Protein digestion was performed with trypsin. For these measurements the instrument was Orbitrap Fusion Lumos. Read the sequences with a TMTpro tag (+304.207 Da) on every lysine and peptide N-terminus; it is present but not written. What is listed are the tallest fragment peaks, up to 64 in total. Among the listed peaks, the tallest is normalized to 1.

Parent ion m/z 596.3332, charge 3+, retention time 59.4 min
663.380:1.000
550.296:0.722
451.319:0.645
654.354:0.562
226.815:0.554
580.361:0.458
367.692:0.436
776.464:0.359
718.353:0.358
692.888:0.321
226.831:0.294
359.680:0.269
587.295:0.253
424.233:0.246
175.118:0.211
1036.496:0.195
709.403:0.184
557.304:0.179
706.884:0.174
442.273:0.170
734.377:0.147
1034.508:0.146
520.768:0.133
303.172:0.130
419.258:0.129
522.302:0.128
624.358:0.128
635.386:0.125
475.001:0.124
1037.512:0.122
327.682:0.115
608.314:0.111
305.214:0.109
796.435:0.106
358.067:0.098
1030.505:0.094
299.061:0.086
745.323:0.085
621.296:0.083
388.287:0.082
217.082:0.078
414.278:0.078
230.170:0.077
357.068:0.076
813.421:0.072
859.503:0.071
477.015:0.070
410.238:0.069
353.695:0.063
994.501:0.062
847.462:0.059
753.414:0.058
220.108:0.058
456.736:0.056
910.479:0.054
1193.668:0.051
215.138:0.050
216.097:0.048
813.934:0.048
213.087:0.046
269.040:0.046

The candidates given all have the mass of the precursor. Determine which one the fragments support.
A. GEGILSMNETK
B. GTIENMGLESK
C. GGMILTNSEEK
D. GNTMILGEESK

Option C. Matched fragment ions of the b and y series: 1 for A, 2 for B, 9 for C and 2 for D.

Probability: 0.99
Ion assignments:
y1	451.319
y2	580.361
y3	709.403
y4	796.435
y5	910.479
b2	419.258
b3	550.296
b4	663.380
b5	776.464
y6-NH3	994.501
b6-H2O	859.503
a3	522.302
a4	635.386
intact tag	305.214